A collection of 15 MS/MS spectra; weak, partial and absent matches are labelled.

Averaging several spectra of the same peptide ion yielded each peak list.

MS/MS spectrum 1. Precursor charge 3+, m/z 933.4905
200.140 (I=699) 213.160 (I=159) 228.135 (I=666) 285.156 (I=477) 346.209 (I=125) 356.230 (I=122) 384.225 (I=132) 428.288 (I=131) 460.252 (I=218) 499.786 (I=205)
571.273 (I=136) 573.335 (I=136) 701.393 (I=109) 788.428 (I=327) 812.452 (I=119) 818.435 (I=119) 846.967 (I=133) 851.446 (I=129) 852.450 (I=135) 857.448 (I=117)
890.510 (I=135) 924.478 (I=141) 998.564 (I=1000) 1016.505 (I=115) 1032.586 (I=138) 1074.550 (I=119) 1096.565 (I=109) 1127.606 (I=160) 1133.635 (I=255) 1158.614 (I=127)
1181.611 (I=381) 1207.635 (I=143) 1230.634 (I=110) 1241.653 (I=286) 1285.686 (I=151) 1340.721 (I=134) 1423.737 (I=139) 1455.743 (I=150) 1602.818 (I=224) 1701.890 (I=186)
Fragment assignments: 346.21 -> y3 +QAK | 460.25 -> y4 +N | 573.34 -> y5 +L | 701.39 -> y6 +Q | 788.43 -> y7 +S | 998.56 -> y9 +PL | 499.79 -> y9^2 | 1127.61 -> y10 +E | 1241.65 -> y11 +N | 1340.72 -> y12 +V | 1455.74 -> y13 +D | 1602.82 -> y14 +F | 1701.89 -> y15 +V | 851.45 -> y15^2 | 228.14 -> b2 +NL | 285.16 -> b3 +G | 384.23 -> b4 +V | 200.14 -> a2 | 356.23 -> a4
Sequence: NLGVEEVVAK[Carboxymethyl]VFDVNEPLSQLNQAK
Confidence in the match: likely
Competing matches: NLGVEEVVAK[Carboxymethyl]VFDVNEPLSQINQAK (long shot)

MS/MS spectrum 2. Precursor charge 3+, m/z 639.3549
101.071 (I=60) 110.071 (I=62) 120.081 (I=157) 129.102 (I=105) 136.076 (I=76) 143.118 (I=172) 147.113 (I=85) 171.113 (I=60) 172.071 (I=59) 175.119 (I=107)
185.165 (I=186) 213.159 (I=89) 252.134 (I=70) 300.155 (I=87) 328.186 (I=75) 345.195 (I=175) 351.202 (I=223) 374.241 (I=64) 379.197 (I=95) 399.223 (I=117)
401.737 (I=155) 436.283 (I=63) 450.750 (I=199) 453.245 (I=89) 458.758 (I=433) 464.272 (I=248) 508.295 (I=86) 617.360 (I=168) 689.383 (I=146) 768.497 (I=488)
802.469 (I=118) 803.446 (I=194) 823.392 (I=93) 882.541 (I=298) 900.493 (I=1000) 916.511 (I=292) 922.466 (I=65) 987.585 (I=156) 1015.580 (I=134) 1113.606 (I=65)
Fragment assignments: 175.12 -> y1 +R | 617.36 -> y5 | 803.45 -> y6 +W | 900.49 -> y7 +P | 450.75 -> y7^2 | 464.27 -> b4 | 689.38 -> b7 +PGA | 345.20 -> b7^2 | 802.47 -> b8 +L | 401.74 -> b8^2 | 1113.61 -> b11 +N[Deamidated]VP | 436.28 -> a4 | 185.17 -> internal LV-CO | 213.16 -> internal LV | 300.16 -> internal ALN[Deamidated] | 328.19 -> internal LN[Deamidated]V | 399.22 -> internal ALN[Deamidated]V | 110.07 -> immonium H
Sequence: RGHIPGALN[Deamidated]VPWTELVR
Confidence in the match: near certain
Chemical formula: C87H138N26O23
Residues the ladder does not order: R1-I4, P5-A7, N9-V10, T13-V16

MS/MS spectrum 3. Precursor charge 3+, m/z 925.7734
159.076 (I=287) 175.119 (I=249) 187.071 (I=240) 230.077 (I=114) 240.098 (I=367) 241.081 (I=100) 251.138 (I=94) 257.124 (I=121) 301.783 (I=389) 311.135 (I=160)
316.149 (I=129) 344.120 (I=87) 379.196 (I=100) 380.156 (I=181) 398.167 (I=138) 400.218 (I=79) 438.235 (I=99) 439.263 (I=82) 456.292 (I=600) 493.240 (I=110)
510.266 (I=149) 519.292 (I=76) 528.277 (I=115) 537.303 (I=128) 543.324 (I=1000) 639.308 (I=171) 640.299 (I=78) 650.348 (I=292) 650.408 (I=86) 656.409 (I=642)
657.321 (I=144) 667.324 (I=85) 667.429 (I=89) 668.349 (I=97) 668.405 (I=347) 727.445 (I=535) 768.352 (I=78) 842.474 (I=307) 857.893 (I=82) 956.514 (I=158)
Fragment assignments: 175.12 -> y1 +R | 456.29 -> y4 +PAI | 543.32 -> y5 +S | 656.41 -> y6 +L | 727.45 -> y7 +A | 842.47 -> y8 +D | 956.51 -> y9 +N | 159.08 -> b2 +AS | 439.26 -> y4-NH3 | 187.07 -> internal DA | 230.08 -> internal ND | 257.12 -> internal QQ | 344.12 -> internal NND | 400.22 -> internal QASL
Sequence: AST[Phospho]PAQRQQASLEEQNNDALSPAIR
Confidence in the match: likely
Competing matches: ASTPAQRQQAS[Phospho]LEEQNNDALSPAIR (long shot)
Too few site-determining ions to place the modification firmly.

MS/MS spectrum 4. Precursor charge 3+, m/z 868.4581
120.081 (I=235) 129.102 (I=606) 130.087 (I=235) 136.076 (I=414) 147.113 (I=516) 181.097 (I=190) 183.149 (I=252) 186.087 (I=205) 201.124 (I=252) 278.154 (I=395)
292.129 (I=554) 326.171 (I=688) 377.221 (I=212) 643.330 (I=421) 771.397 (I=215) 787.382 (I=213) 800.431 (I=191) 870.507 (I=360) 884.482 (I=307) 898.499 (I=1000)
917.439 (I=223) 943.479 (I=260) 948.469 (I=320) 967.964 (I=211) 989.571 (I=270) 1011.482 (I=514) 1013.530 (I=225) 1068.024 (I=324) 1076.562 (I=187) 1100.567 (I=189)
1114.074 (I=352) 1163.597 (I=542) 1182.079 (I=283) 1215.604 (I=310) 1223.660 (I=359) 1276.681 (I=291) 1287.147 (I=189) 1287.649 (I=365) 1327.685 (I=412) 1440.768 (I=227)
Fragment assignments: 147.11 -> y1 +K | 278.15 -> y2 +M | 377.22 -> y3 +V | 948.47 -> y8 | 1076.56 -> y9 +K | 1163.60 -> y10 +S | 1276.68 -> y11 +L | 201.12 -> b2 +SL | 771.40 -> b6 | 884.48 -> b7 +I | 1013.53 -> b8 +E | 1327.69 -> b12 | 1440.77 -> b13 +L | 943.48 -> b17^2 | 1114.07 -> b20^2 +IID | 129.10 -> y1-H2O | 130.09 -> y1-NH3
Sequence: SLLR[Carbamyl]EEIEGSGILSKDDIIDVMK
Confidence in the match: near certain
Chemical formula: C111H191N29O40S
Residues the ladder does not order: S1-L2, L3-E6, G9-I12, I18-D20

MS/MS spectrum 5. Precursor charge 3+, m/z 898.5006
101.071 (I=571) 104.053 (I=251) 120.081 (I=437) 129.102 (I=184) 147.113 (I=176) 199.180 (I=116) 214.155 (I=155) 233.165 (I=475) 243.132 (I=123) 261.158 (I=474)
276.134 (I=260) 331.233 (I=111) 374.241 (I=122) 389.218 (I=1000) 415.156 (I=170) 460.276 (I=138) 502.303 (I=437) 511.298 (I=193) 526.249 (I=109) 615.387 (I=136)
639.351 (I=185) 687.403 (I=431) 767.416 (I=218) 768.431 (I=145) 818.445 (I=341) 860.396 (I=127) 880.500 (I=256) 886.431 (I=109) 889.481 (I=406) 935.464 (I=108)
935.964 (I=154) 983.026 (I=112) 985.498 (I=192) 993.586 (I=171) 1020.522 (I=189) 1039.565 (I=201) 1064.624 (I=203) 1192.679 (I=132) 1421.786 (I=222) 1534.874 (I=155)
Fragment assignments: 147.11 -> y1 +K | 374.24 -> y3 +LN | 511.30 -> y4 +H | 639.35 -> y5 +Q | 767.42 -> y6 +Q | 880.50 -> y7 +L | 993.59 -> y8 +L | 1064.62 -> y9 +A | 1192.68 -> y10 +Q | 768.43 -> y13^2 +LTQ[Deamidated] | 261.16 -> b2 +LF | 389.22 -> b3 +Q | 502.30 -> b4 +L | 615.39 -> b5 +I | 129.10 -> y1-H2O | 233.17 -> a2 | 243.13 -> internal IE | 276.13 -> internal FQ | 101.07 -> immonium Q | 120.08 -> immonium F
Sequence: LFQLIIEDSVLTQ[Deamidated]QALLQQHLNK
Confidence in the match: very likely
Competing matches: LFQLIIEDSVLTQQ[Deamidated]ALLQQHLNK (long shot)
Too few site-determining ions to place the modification firmly.
Chemical formula: C122H201N31O37
Residues the ladder does not order: L1-F2, I6-V10, L11-Q13, L21-N22

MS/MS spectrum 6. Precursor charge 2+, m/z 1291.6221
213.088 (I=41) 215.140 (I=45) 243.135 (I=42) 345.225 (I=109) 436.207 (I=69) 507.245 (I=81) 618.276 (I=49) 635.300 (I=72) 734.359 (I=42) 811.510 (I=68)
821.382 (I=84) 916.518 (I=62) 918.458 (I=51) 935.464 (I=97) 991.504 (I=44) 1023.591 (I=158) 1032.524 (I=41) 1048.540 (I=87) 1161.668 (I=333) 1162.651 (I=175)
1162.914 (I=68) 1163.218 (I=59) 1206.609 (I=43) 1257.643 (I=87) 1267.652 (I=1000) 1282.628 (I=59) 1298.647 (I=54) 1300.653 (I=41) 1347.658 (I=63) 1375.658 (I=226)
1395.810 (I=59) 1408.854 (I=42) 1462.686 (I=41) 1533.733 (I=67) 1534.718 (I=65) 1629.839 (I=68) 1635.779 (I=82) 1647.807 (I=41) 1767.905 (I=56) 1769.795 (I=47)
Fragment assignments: 436.21 -> y4 | 507.25 -> y5 +A | 635.30 -> y6 +Q | 821.38 -> y7 +W | 1347.66 -> y12 | 1462.69 -> y13 +D | 1533.73 -> y14 +A | 243.14 -> b2 +EL | 1534.72 -> b14 | 1032.52 -> b9-NH3 | 215.14 -> a2 | 1282.63 -> precursor-H2O^2
Sequence: ELAQIDQ[Deamidated]HIADGELNLWQASSDK
Confidence in the match: long shot
Competing matches: ELAQ[Deamidated]IDQHIADGELNLWQASSDK (long shot); ELAQIDQHIADGELN[Deamidated]LWQASSDK (long shot)
Too few site-determining ions to place the modification firmly.

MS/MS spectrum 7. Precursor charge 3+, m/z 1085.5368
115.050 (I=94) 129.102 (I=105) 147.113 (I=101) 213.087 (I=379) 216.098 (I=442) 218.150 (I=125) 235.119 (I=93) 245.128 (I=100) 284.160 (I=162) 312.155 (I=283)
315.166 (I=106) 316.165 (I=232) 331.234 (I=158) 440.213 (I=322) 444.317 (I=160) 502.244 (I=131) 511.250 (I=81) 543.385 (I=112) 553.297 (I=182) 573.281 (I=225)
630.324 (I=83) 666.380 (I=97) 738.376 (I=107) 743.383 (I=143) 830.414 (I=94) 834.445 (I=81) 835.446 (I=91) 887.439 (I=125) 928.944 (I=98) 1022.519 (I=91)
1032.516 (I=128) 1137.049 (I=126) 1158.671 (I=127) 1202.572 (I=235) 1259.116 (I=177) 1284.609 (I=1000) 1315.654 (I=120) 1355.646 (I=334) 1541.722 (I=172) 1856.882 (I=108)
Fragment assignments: 147.11 -> y1 +K | 218.15 -> y2 +A | 331.23 -> y3 +L | 444.32 -> y4 +L | 543.39 -> y5 +V | 1022.52 -> y18^2 | 1137.05 -> y20^2 +ND | 1202.57 -> y21^2 +M | 1259.12 -> y22^2 +L | 1315.65 -> y23^2 +L | 115.05 -> b1 +[Carbamyl]-A | 738.38 -> b7 | 129.10 -> y1-H2O | 312.16 -> internal PDV | 440.21 -> internal PDVQ | 553.30 -> internal PDVQL | 666.38 -> internal PDVQLL
Sequence: [Carbamyl]-AAPDVQLLMNDSQNDQSKQNDQIDVLLAK
Confidence in the match: very likely
Chemical formula: C135H224N40O51S
Residues the ladder does not order: A2-Q6, N10-D11, S12-D24

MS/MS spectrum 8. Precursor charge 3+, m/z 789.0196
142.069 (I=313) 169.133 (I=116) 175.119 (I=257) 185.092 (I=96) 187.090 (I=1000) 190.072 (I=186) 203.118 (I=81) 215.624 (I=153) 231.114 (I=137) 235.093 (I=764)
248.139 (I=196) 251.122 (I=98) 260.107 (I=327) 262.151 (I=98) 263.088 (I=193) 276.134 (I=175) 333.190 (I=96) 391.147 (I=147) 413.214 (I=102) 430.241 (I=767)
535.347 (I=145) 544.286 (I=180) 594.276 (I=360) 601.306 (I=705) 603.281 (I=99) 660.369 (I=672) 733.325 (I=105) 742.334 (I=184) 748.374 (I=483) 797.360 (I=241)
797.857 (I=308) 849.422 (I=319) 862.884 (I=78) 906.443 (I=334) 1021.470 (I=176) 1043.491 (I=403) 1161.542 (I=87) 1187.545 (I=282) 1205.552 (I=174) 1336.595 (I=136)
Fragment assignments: 175.12 -> y1 +R | 262.15 -> y2 +S | 333.19 -> y3 +A | 430.24 -> y4 +P | 215.62 -> y4^2 | 544.29 -> y5 +N | 601.31 -> y6 +G | 748.37 -> y7 +F | 849.42 -> y8 +T | 906.44 -> y9 +G | 1021.47 -> y10 +D | 413.21 -> y4-NH3 | 1205.55 -> y12-CH4SO | 1336.60 -> y13-CH4SO | 391.15 -> internal MMQ
Sequence: VAEKMMQFMTM[Oxidation]DGTFGNPASR
Confidence in the match: long shot
Competing matches: VAEKMMQFM[Oxidation]TMDGTFGNPASR (long shot); VAEKMM[Oxidation]QFMTMDGTFGNPASR (long shot); VAEKM[Oxidation]MQFMTMDGTFGNPASR (long shot)
Too few site-determining ions to place the modification firmly.

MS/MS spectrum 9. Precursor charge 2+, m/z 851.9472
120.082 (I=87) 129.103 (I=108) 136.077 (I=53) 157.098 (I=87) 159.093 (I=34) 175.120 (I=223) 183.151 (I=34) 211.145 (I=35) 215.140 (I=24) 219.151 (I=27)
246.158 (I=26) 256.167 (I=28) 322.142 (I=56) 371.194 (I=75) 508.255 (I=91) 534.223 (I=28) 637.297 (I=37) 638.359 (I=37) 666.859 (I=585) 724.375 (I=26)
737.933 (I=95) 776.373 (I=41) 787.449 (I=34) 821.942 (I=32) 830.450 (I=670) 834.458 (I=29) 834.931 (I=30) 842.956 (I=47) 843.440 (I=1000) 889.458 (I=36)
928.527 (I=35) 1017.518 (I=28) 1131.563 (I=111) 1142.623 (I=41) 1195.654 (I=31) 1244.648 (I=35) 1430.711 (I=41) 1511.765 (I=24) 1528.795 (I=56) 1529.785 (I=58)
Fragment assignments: 175.12 -> y1 +R | 508.26 -> y4 +GFE | 637.30 -> y5 +E | 666.86 -> y11^2 | 724.38 -> y12^2 +D | 157.10 -> b1 +[Carbamyl]-L | 256.17 -> b2 +V | 371.19 -> b3 +D | 1195.65 -> b10 | 1528.80 -> b13 +GFE | 776.37 -> y6-NH3 | 889.46 -> y7-NH3 | 1017.52 -> y8-NH3 | 1131.56 -> y9-NH3 | 1244.65 -> y10-NH3 | 1430.71 -> y12-NH3 | 1529.79 -> y13-NH3 | 1511.77 -> b13-NH3 | 129.10 -> a1 | 842.96 -> precursor-H2O^2 | 843.44 -> precursor-NH3^2 | 120.08 -> immonium F
Sequence: [Carbamyl]-LVDAINQLREGFER
Confidence in the match: very likely
Chemical formula: C73H119N23O24
Residues the ladder does not order: A4-R9, G11-E13

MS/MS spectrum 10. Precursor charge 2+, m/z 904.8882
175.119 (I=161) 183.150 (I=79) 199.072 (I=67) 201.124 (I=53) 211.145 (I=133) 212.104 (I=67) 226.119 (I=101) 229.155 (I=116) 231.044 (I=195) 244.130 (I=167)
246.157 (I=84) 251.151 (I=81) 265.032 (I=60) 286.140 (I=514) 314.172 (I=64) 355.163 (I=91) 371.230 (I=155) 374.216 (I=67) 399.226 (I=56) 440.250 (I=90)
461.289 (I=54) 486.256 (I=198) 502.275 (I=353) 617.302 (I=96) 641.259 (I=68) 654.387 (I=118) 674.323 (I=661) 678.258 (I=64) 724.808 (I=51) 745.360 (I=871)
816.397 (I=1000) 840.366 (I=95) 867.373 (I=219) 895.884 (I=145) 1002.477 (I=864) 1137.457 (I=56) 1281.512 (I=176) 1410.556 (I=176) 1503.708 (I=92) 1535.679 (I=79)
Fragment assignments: 175.12 -> y1 +R | 246.16 -> y2 +A | 374.22 -> y3 +Q | 502.28 -> y4 +Q | 617.30 -> y5 +D | 674.32 -> y6 +G | 745.36 -> y7 +A | 816.40 -> y8 +A | 1002.48 -> y9 +W | 1410.56 -> y10 +C[Glutathione] | 286.14 -> b3 +IGD | 399.23 -> b4 +L | 371.23 -> a4 | 895.88 -> precursor-H2O^2
Sequence: IGDLC[Glutathione]WAAGDQQAR
Confidence in the match: near certain
Chemical formula: C73H113N23O27S2
Residues the ladder does not order: I1-D3

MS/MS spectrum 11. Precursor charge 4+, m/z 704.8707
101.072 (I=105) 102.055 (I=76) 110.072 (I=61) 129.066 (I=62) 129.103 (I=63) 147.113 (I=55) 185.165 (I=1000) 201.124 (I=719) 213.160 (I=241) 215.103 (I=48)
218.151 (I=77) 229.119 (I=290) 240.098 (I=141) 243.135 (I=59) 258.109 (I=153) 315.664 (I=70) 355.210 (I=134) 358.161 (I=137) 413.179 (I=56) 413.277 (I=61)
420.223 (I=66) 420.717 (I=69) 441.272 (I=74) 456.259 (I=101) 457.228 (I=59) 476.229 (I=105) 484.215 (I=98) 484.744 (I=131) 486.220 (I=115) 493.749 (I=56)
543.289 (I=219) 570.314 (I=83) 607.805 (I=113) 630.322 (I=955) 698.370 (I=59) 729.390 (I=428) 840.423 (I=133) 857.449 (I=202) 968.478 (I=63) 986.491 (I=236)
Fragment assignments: 147.11 -> y1 +K | 218.15 -> y2 +A | 355.21 -> y3 +H | 456.26 -> y4 +T | 543.29 -> y5 +S | 630.32 -> y6 +S | 315.66 -> y6^2 | 729.39 -> y7 +V | 857.45 -> y8 +Q | 986.49 -> y9 +E | 493.75 -> y9^2 | 607.81 -> y11^2 +DI | 129.10 -> y1-H2O | 201.12 -> y2-NH3 | 840.42 -> y8-NH3 | 420.22 -> y8-H2O^2 | 420.72 -> y8-NH3^2 | 968.48 -> y9-H2O | 484.74 -> y9-H2O^2 | 185.17 -> internal LV-CO | 213.16 -> internal LV | 215.10 -> internal VD | 229.12 -> internal DI | 240.10 -> internal EQ-H2O | 243.14 -> internal IE | 258.11 -> internal EQ | 358.16 -> internal DIE | 413.18 -> internal SSTH | 441.27 -> internal LVDI | 457.23 -> internal VDIE | 486.22 -> internal DIEQ | 101.07 -> immonium Q | 102.06 -> immonium E | 110.07 -> immonium H
Sequence: M[Oxidation]QGSVTEFLKPRLVDIEQVSSTHAK
Confidence in the match: very likely
Chemical formula: C122H202N34O40S
Residues the ladder does not order: M1-V14, D15-I16

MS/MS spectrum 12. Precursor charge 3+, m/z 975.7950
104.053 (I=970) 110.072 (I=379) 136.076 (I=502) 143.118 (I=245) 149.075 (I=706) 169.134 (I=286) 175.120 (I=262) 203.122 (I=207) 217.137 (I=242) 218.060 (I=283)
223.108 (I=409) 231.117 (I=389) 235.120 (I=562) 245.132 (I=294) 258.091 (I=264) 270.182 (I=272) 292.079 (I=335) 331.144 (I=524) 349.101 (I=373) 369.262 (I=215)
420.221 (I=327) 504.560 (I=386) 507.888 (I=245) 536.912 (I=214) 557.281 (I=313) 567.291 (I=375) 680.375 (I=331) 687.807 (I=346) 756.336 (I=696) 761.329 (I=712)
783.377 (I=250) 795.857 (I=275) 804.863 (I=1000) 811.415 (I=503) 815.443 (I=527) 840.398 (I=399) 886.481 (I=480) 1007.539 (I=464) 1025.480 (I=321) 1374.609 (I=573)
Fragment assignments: 175.12 -> y1 +R | 420.22 -> y4 +SSA | 557.28 -> y5 +H | 783.38 -> y7 +PE | 840.40 -> y8 +G | 1025.48 -> y10 +GQ | 1374.61 -> y13 +GYE | 687.81 -> y13^2 | 756.34 -> y14^2 +H | 804.86 -> y15^2 +P | 795.86 -> y15-H2O^2 | 203.12 -> internal VM-CO | 217.14 -> internal ML-CO | 218.06 -> internal C[Carbamidomethyl]G | 231.12 -> internal VM | 235.12 -> internal PH | 245.13 -> internal ML | 270.18 -> internal GLV | 292.08 -> internal MC[Carbamidomethyl] | 331.14 -> internal C[Carbamidomethyl]GL | 349.10 -> internal MC[Carbamidomethyl]G | 104.05 -> immonium M | 110.07 -> immonium H | 136.08 -> immonium Y
Sequence: WGRMC[Carbamidomethyl]GLVMLLPHGYEGQGPEHSSAR
Confidence in the match: very likely
Chemical formula: C126H193N39O36S3
Residues the ladder does not order: W1-L11, G14-E16, G17-Q18, P20-E21, S23-A25

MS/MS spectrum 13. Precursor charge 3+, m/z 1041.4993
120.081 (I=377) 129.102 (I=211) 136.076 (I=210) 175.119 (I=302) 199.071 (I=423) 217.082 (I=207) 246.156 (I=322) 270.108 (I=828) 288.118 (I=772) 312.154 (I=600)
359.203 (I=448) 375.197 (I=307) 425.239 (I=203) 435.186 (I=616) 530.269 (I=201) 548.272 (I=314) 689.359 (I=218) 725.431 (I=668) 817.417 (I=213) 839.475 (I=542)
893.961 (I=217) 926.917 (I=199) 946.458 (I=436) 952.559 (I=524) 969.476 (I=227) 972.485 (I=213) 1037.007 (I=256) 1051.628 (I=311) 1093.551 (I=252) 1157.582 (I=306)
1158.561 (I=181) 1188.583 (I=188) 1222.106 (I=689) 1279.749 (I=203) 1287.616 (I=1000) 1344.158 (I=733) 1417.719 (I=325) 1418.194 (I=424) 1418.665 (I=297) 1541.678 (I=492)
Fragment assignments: 175.12 -> y1 +R | 246.16 -> y2 +A | 375.20 -> y3 +E | 689.36 -> y6 +AKD | 817.42 -> y7 +Q | 946.46 -> y8 +E | 530.27 -> y9^2 +I | 1188.58 -> y10 +E | 972.49 -> y16^2 | 1037.01 -> y17^2 +E | 1093.55 -> y18^2 +L | 1418.19 -> y23^2 | 969.48 -> y24^3 +A | 217.08 -> b2 +DT | 288.12 -> b3 +A | 435.19 -> b4 +F | 548.27 -> b5 +L | 199.07 -> b2-H2O | 270.11 -> b3-H2O | 120.08 -> immonium F
Sequence: DTAFLMEQ[Deamidated]LELREELDEIEQAKDEAR
Confidence in the match: near certain
Chemical formula: C132H212N34O51S
Residues the ladder does not order: D1-T2, M6-Q8, L11-D16, A21-D23

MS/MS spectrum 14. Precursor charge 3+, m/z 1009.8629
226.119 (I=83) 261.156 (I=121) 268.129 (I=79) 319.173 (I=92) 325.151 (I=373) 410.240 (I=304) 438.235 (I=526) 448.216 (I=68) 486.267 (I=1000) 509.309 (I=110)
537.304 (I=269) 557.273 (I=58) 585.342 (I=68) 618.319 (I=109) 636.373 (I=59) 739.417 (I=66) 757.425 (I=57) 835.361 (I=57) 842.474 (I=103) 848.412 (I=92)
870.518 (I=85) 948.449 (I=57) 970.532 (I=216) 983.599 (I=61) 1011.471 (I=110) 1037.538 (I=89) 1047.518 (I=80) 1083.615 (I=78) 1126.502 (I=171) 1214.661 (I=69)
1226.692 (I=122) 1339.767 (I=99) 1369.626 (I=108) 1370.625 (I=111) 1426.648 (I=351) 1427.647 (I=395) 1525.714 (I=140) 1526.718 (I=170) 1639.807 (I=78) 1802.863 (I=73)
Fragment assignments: 261.16 -> y2 +NK | 486.27 -> y4 +PQ | 585.34 -> y5 +V | 842.47 -> y8 +GSL | 970.53 -> y10 +GA | 1083.62 -> y11 +I | 1214.66 -> y12 +M | 410.24 -> b5-CH4SO
Sequence: LVGM[Oxidation]GSILLDGAIVEDDVMIGAGSLVPQNK
Confidence in the match: long shot
Competing matches: LVGMGSILLDGAIVEDDVM[Oxidation]IGAGSLVPQNK (long shot)
Too few site-determining ions to place the modification firmly.

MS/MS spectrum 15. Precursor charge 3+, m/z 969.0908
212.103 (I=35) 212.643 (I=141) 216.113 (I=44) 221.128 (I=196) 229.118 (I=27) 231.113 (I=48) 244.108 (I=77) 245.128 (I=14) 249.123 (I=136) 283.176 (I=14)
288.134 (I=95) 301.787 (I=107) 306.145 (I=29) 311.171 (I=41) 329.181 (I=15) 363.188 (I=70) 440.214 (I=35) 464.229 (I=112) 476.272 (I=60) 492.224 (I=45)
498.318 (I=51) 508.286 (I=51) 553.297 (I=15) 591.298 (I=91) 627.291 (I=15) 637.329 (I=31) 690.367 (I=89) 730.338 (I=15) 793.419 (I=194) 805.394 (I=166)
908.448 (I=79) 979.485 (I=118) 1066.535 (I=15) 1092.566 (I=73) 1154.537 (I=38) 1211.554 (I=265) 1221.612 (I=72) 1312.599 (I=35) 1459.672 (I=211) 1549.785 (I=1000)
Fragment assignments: 363.19 -> y3 +SEK | 476.27 -> y4 +L | 591.30 -> y5 +D | 690.37 -> y6 +V | 805.39 -> y7 +D | 1154.54 -> y9 +WY | 1211.55 -> y10 +G | 1312.60 -> y11 +T | 1459.67 -> y12 +F | 730.34 -> y12^2 | 288.13 -> internal FTG-H2O | 306.15 -> internal FTG | 492.22 -> internal FTGW
Sequence: H[Phospho]GESQWNKENRFTGWYDVDLSEK
Confidence in the match: very likely
Chemical formula: C125H178N35O44P
Residues the ladder does not order: H1-R11, W15-Y16, S21-K23

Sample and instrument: Taxonomy: Escherichia coli. Peptide fragmentation: HCD.